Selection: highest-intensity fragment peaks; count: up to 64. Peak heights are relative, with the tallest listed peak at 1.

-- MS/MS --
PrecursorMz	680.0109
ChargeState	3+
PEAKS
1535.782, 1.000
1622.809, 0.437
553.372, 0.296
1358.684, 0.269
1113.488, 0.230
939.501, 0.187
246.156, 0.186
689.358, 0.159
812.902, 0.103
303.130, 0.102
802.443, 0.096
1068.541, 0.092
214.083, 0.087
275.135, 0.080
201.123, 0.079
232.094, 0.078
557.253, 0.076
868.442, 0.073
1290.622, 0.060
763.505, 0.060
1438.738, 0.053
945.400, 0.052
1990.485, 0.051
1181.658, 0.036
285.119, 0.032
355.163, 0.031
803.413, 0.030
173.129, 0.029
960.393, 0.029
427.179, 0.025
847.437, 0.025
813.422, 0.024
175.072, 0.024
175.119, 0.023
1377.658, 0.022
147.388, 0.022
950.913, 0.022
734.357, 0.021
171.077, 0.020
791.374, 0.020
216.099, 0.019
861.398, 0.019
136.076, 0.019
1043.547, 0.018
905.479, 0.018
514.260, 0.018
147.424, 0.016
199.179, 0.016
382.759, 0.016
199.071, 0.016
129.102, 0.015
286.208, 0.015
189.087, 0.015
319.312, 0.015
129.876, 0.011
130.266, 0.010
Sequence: SSGALSPGAELEHLGAVTDAR (confident)
Modifications: none | Theoretical neutral mass: 2037.0127 Da | Explained intensity: 61% | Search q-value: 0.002 | Taxon: Trichoplusia ni | Order not fixed by the main ion series: G8-L11, G15-D19
Fragment matches: 173.129 is int LS-CO, 175.072 is b2, 175.119 is y1, 201.123 is int LS, 214.083 is b3-H2O, 216.099 is int SGA, 232.094 is b3, 246.156 is y2, 275.135 is a4, 285.119 is b4-H2O, 303.130 is b4, 355.163 is int PGAE, 689.358 is y7, 802.443 is y8, 939.501 is y9, 1068.541 is y10, 1438.738 is y14, 1535.782 is y15, 1622.809 is y16

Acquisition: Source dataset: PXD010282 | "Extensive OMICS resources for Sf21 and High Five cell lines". Species listed for the study: Spodoptera frugiperda and Trichoplusia ni. Sample conditions: strain: High Five; material: cells; extract: tryptic peptides, high pH reversed-phase prefractionated; method: MaxQuant Andromeda peak list, HCD FTMS. The protein sample was treated with trypsin for digestion. The peak lists were processed by MaxQuant, which moves fragments of known charge to their 1+ m/z.